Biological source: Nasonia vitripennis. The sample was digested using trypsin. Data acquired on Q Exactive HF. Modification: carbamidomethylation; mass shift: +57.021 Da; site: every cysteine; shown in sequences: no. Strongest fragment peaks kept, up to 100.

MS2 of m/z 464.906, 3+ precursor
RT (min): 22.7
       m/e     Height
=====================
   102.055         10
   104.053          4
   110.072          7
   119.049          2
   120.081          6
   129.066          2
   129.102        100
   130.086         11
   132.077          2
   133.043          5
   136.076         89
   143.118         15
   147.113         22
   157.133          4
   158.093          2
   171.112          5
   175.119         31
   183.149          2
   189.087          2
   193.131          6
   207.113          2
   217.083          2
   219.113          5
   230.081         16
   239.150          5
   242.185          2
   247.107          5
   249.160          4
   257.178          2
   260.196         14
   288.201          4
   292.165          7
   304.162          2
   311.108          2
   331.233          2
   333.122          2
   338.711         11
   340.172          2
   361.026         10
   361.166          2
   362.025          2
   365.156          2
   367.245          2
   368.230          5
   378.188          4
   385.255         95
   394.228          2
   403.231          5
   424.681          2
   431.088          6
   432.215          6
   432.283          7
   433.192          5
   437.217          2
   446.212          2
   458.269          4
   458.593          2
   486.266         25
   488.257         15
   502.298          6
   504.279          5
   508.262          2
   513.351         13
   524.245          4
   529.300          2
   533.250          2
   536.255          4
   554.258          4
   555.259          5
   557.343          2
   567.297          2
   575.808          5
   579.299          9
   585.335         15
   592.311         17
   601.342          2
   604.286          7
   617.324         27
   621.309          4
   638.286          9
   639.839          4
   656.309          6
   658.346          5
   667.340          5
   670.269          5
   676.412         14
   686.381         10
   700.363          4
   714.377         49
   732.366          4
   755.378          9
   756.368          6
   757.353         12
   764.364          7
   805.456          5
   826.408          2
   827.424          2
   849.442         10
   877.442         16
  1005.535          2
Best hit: NQRPAAYCTALK [0.99]
Modified residues: only the fixed ones; Elemental formula: C59H97N19O18S; Cleavages seen: 9 of 11; Organism: Nasonia vitripennis; Measured neutral mass: 1391.696 Da
What each peak is:
* 129.102 = y1-H2O
* 130.086 = y1-NH3
* 133.043 = immonium C(cam)
* 136.076 = immonium Y
* 147.113 = y1
* 242.185 = y2-H2O
* 260.196 = y2
* 331.233 = y3
* 333.122 = int. CTA
* 378.188 = y6^2+
* 432.283 = y4
* 567.297 = b5
* 575.808 = y10^2+
* 592.311 = y5
* 621.309 = b6-NH3
* 639.839 = y11^2+
* 755.378 = y6
* 826.408 = y7
Probable second peptide in the scan: YM(+15.99)DVVER, 2+, precursor 464.22. Ions: y1 175.119, y2 304.162, b2 311.108, y3 403.231, y4 502.298, y5 617.324, y6 764.364